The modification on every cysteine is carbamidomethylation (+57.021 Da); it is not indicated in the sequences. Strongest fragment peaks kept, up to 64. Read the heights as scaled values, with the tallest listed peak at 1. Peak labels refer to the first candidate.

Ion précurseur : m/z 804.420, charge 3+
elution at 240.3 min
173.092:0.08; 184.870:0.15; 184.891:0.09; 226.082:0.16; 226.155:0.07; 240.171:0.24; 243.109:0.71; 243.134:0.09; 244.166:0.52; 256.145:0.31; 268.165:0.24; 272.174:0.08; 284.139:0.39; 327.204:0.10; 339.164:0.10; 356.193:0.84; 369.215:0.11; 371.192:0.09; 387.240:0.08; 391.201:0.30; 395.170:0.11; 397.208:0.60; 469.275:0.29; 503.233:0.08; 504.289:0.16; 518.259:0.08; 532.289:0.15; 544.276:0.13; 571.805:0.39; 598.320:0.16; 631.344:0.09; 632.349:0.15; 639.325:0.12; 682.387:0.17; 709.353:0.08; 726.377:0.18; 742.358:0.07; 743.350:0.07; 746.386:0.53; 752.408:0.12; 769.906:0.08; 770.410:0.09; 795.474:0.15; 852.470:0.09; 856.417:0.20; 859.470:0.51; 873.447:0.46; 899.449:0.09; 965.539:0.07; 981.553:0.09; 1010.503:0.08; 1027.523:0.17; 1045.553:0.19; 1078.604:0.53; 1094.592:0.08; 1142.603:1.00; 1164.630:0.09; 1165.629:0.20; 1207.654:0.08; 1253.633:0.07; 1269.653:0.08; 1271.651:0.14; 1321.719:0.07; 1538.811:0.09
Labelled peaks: y_2+ at 244.166; y_3+ at 391.201; y_4+ at 504.289; y_5+ at 632.349; y_6+ at 746.386; y_7+ at 859.470; y_8+ at 1045.553; y_9+ at 1142.603; y_9++ at 571.805; y_10+ at 1271.651; y_13+ at 1538.811; y_13++ at 769.906; b_2+ at 243.109; b_3+ at 356.193; b_4+ at 469.275; b_5+ at 598.320; b_6+ at 726.377; b_7+ at 873.447; b_9+ at 1027.523; b_11+ at 1269.653; y_2-H2O+ at 226.155; y_3-CH4SO+ at 327.204; y_6-CH4SO+ at 682.387; y_7-CH4SO+ at 795.474; y_8-CH4SO+ at 981.553; y_9-CH4SO+ at 1078.604; y_10-CH4SO+ at 1207.654; y_10-H2O+ at 1253.633; b_2-NH3+ at 226.082; b_3-NH3+ at 339.164; b_6-NH3+ at 709.353; b_7-NH3+ at 856.417; b_9-NH3+ at 1010.503; int(IE) at 243.134; int(PW-CO) at 256.145; int(PGI) at 268.165; int(PW) at 284.139; int(IEQ) at 371.192; int(PGIE) at 397.208; int(IEQF) at 518.259; int(PWLNQ) at 639.325; int(PWLNQI) at 752.408; y_13++ iso1 at 770.410
Leading candidate: NQLIEQFPGIEPWLNQIM(ox)PK
Match probability: 0.99
Runners-up: none close
Modifications: oxidation on M18 | Chemical formula: C111H171N27O31S | Matched intensity: 83% | Taxon: Homo sapiens

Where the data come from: Derived from Homo sapiens. Experimental condition: material: high-grade serous ovarian tumour tissue; clinical group: high-grade serous ovarian cancer. Protein cleavage by trypsin. MS2 fragmentation method: HCD.